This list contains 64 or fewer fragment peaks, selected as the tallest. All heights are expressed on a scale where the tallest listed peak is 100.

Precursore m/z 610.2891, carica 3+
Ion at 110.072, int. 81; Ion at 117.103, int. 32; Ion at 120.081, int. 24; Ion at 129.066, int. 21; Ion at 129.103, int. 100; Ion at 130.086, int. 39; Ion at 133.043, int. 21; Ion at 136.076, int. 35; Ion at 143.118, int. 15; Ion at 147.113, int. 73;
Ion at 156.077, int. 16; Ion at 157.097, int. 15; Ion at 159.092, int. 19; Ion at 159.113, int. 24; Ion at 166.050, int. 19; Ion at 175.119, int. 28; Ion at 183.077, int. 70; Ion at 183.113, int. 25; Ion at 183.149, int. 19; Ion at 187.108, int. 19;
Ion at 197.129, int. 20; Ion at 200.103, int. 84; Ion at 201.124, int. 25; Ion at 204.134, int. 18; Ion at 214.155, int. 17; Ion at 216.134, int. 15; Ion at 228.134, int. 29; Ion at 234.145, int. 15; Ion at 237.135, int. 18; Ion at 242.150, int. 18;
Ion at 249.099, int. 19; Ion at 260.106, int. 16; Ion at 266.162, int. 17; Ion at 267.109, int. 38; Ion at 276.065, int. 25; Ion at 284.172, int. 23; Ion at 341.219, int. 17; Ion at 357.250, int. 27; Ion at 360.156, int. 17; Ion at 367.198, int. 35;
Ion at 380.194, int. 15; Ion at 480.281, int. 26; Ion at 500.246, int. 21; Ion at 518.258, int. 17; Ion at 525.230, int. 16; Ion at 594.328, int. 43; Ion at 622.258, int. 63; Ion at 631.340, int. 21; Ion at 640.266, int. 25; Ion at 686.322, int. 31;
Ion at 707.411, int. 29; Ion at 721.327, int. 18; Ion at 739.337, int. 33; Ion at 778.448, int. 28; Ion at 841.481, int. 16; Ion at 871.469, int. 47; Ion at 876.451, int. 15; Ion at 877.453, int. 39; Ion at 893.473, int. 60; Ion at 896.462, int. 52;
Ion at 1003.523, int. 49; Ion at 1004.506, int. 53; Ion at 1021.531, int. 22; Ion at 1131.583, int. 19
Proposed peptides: {"VC(cam)DLDSKDPLWSEHK": 0.90}
Modified residues: carbamidomethylation on C2 | Formula: C79H121N21O27S | Calculated mass: 1827.8461 Da | Backbone bonds with an ion: 6 of 14 | Protein: Protein sly1 homolog (LOC118282112, A0A2H1W8W1) | Protein's organism: Spodoptera frugiperda | Measured neutral mass: 1827.845 Da | Order taken from the database: V1-C2, D3-D8, P9-L10, S12-E13
Peak assignments:
Ion at 110.072, int. 81 = Imm-H; Ion at 117.103, int. 32 = ?; Ion at 120.081, int. 24 = ?; Ion at 129.066, int. 21 = ?; Ion at 129.103, int. 100 = y1-H2O; Ion at 130.086, int. 39 = y1-NH3; Ion at 133.043, int. 21 = Imm-C(cam); Ion at 136.076, int. 35 = ?; Ion at 143.118, int. 15 = ?; Ion at 147.113, int. 73 = y1;
Ion at 156.077, int. 16 = ?; Ion at 157.097, int. 15 = ?; Ion at 159.092, int. 19 = Imm-W; Ion at 159.113, int. 24 = ?; Ion at 166.050, int. 19 = ?; Ion at 175.119, int. 28 = ?; Ion at 183.077, int. 70 = ?; Ion at 183.113, int. 25 = ?; Ion at 183.149, int. 19 = ?; Ion at 187.108, int. 19 = ?;
Ion at 197.129, int. 20 = ?; Ion at 200.103, int. 84 = ?; Ion at 201.124, int. 25 = ?; Ion at 204.134, int. 18 = ?; Ion at 214.155, int. 17 = ?; Ion at 216.134, int. 15 = ?; Ion at 228.134, int. 29 = ?; Ion at 234.145, int. 15 = ?; Ion at 237.135, int. 18 = ?; Ion at 242.150, int. 18 = ?;
Ion at 249.099, int. 19 = ?; Ion at 260.106, int. 16 = b2; Ion at 266.162, int. 17 = y2-H2O; Ion at 267.109, int. 38 = ?; Ion at 276.065, int. 25 = ?; Ion at 284.172, int. 23 = y2; Ion at 341.219, int. 17 = ?; Ion at 357.250, int. 27 = ?; Ion at 360.156, int. 17 = ?; Ion at 367.198, int. 35 = ?;
Ion at 380.194, int. 15 = ?; Ion at 480.281, int. 26 = ?; Ion at 500.246, int. 21 = y4; Ion at 518.258, int. 17 = ?; Ion at 525.230, int. 16 = ?; Ion at 594.328, int. 43 = ?; Ion at 622.258, int. 63 = ?; Ion at 631.340, int. 21 = ?; Ion at 640.266, int. 25 = ?; Ion at 686.322, int. 31 = y5;
Ion at 707.411, int. 29 = ?; Ion at 721.327, int. 18 = ?; Ion at 739.337, int. 33 = ?; Ion at 778.448, int. 28 = ?; Ion at 841.481, int. 16 = ?; Ion at 871.469, int. 47 = ?; Ion at 876.451, int. 15 = ?; Ion at 877.453, int. 39 = ?; Ion at 893.473, int. 60 = ?; Ion at 896.462, int. 52 = y7;
Ion at 1003.523, int. 49 = ?; Ion at 1004.506, int. 53 = ?; Ion at 1021.531, int. 22 = ?; Ion at 1131.583, int. 19 = ?

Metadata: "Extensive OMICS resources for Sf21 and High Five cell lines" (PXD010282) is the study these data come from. Organisms in this study: Spodoptera frugiperda and Trichoplusia ni. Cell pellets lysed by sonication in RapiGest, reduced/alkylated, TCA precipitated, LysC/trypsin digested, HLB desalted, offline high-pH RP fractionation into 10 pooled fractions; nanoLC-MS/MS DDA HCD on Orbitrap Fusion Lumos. The sample: strain: Sf21; material: cells; extract: tryptic peptides, high pH reversed-phase prefractionated; method: MaxQuant Andromeda peak list, HCD FTMS. For digestion, trypsin was used. Processing: isotope clusters collapsed and converted to charge 1; other peaks left as measured.